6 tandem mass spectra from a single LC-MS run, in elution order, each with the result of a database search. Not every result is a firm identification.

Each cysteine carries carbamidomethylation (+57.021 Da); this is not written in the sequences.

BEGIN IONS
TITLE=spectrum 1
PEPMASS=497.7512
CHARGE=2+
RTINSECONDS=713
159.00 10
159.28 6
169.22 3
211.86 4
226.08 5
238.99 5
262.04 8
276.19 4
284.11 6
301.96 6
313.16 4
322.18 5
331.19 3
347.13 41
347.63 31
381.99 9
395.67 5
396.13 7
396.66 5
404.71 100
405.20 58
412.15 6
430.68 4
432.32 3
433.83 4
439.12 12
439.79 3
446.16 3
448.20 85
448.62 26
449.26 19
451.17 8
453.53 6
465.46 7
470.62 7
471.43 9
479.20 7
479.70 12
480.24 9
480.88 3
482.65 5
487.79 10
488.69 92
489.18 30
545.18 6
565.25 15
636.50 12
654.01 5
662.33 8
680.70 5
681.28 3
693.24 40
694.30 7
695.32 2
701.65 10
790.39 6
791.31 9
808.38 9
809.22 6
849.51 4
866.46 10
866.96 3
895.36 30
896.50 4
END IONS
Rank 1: VSN(deam)GADRFK
Certainty: 99%
Lower-ranked matches: none in contention
What each peak is: 159.00 = a2 | 276.19 = y2-H2O | 284.11 = b3-H2O | 301.96 = b3 | 347.13 = y6²⁺ | 404.71 = y7²⁺ | 412.15 = b5-H2O | 432.32 = y3-H2O | 448.20 = y8²⁺ | 488.69 = p-H2O²⁺ | 545.18 = b6 | 565.25 = y4 | 636.50 = y5 | 693.24 = y6 | 694.30 = y6+i | 790.39 = y7-H2O | 791.31 = y7-NH3 | 808.38 = y7 | 895.36 = y8 | 896.50 = y8+i

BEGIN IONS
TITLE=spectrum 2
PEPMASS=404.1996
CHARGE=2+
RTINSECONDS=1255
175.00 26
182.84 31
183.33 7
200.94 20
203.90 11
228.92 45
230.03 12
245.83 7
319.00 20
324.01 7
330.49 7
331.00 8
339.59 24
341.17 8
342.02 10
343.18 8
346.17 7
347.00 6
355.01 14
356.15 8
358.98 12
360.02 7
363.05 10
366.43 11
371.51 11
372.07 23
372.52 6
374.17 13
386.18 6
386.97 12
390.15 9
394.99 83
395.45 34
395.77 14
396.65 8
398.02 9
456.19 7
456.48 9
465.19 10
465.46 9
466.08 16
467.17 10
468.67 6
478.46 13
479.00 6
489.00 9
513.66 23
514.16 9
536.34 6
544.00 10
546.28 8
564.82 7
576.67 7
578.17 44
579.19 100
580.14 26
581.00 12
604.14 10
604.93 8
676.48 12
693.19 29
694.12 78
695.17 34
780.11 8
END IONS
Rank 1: IDLM(ox)N(deam)GK
Certainty: 95%
Lower-ranked matches: none in contention
What each peak is: 200.94 = a2 | 203.90 = y2 | 228.92 = b2 | 319.00 = y3 | 324.01 = b3-H2O | 342.02 = b3 | 394.99 = p-H2O²⁺ | 466.08 = y4 | 489.00 = b4 | 579.19 = y5 | 580.14 = y5+i | 604.14 = b5 | 694.12 = y6 | 695.17 = y6+i

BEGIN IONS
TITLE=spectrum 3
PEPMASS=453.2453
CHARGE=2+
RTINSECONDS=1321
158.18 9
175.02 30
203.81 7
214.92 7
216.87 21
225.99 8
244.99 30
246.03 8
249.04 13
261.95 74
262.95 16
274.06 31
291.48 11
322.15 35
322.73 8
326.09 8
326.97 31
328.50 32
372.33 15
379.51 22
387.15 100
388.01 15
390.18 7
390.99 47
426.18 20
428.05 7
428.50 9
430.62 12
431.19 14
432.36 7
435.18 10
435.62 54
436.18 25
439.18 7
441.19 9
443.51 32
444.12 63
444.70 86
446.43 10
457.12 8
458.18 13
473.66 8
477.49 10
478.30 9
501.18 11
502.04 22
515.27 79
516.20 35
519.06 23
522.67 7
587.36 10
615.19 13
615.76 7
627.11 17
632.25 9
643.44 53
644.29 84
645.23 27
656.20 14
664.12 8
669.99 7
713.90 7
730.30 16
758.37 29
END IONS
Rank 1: FNQ(deam)GAIVR
Certainty: 75%
Lower-ranked matches: FN(deam)QGAIVR (prob. 20%)
What each peak is (top candidate): 175.02 = y1 | 244.99 = b2-NH3 | 261.95 = b2 | 274.06 = y2 | 322.73 = y6²⁺ | 387.15 = y3 | 388.01 = y3+i | 390.99 = b3 | 441.19 = y4-NH3 | 444.12 = p-H2O²⁺ | 458.18 = y4 | 501.18 = b5-H2O | 502.04 = b5-NH3 | 515.27 = y5 | 516.20 = y5+i | 519.06 = b5 | 615.19 = b6-NH3 | 632.25 = b6 | 644.29 = y6 | 645.23 = y6+i | 758.37 = y7

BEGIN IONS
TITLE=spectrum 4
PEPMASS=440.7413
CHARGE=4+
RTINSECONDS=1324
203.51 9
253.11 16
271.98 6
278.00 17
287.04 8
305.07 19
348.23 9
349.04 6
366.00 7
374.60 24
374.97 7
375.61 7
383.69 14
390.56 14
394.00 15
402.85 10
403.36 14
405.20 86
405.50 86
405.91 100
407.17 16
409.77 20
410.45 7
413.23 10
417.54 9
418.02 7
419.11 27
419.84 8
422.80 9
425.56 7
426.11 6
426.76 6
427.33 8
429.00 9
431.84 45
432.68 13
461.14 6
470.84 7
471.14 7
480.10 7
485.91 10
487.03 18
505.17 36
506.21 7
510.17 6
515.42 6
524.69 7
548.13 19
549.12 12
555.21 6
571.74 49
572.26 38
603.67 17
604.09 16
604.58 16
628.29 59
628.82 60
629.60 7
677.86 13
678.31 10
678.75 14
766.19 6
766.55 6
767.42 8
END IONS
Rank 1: N(deam)NKEPSKTELLVTGTK
Certainty: 60%
Lower-ranked matches: NN(deam)KEPSKTELLVTGTK (prob. 35%)
What each peak is (top candidate): 203.51 = y4²⁺ | 253.11 = y5²⁺ | 287.04 = y3-H2O | 305.07 = y3 | 405.91 = y4 | 487.03 = b4 | 505.17 = y5 | 506.21 = y5+i | 515.42 = b9²⁺ | 571.74 = b10²⁺ | 628.29 = b11²⁺ | 677.86 = b12²⁺

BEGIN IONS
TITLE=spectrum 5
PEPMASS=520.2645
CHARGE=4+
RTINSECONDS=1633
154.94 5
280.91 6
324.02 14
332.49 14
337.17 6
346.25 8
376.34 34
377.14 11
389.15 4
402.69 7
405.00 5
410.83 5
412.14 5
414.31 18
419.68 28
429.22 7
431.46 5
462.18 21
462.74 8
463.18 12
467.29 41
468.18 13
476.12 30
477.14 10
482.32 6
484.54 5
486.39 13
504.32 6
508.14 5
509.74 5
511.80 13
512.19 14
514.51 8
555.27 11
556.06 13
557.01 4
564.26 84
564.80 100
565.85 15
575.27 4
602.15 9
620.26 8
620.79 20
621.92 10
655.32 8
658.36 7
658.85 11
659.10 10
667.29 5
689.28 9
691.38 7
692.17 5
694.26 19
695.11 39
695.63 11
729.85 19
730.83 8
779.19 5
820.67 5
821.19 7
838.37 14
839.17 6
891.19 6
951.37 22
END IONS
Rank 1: GKDFATAFLPNNNN(deam)NKPSK
Certainty: 25%
Lower-ranked matches: GKDFATAFLPNNNNN(deam)KPSK (prob. 15%); GKDFATAFLPNN(deam)NNNKPSK (prob. 15%); GKDFATAFLPN(deam)NNNNKPSK (prob. 15%); something unlisted (prob. 30%)
What each peak is (top candidate): 346.25 = b7²⁺ | 414.31 = y11³⁺ | 419.68 = b8²⁺ | 467.29 = b9-H2O²⁺ | 476.12 = b9²⁺ | 555.27 = y5-H2O or y10-H2O²⁺ | 564.26 = y10²⁺ | 620.26 = b6 | 620.79 = y11²⁺ | 691.38 = b7 | 694.26 = y12²⁺ | 695.63 = b13²⁺ | 729.85 = y13²⁺ | 838.37 = b8 | 839.17 = b8+i | 951.37 = b9

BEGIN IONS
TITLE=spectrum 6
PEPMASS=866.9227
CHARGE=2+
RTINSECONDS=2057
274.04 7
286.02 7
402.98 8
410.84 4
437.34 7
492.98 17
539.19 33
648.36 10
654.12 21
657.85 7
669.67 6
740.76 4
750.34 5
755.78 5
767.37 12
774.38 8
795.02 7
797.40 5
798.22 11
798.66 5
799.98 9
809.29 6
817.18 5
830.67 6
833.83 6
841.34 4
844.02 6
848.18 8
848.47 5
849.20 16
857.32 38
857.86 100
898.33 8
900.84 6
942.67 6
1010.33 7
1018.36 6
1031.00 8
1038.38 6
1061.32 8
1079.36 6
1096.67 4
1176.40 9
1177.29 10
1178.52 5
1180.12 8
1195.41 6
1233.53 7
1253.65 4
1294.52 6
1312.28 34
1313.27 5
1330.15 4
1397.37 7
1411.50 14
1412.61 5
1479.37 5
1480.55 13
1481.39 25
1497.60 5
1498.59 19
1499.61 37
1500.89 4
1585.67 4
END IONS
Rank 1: HPSVPFGLMLN(deam)GYGDK
Certainty: 98%
Lower-ranked matches: none in contention
What each peak is: 402.98 = b4-H2O | 539.19 = y5 | 654.12 = y6 | 767.37 = y7 | 798.22 = y15²⁺ | 817.18 = b8-H2O | 857.86 = p-H2O²⁺ | 898.33 = y8 | 1061.32 = b10-H2O | 1079.36 = b10 | 1176.40 = b11-H2O | 1177.29 = b11-NH3 | 1233.53 = b12-H2O | 1294.52 = y12-H2O | 1312.28 = y12 | 1313.27 = y12+i | 1411.50 = y13 | 1412.61 = y13+i | 1480.55 = y14-H2O | 1498.59 = y14

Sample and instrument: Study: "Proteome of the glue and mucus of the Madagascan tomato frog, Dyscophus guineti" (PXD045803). The biological material was derived from Dyscophus guineti. The study asks which proteins give the defensive skin glue of the tomato frog Dyscophus guineti its adhesive properties. Glue (dorsal skin adhesive secretion) and mucus (limb skin secretion) from three adult frogs were compared by label-free shotgun proteomics, searched against a dorsal skin transcriptome. The sample: time: adult. The proteins had been digested by trypsin. Note that the instrument was Q Exactive. Expect fragment mass errors of up to 0.5 m/z.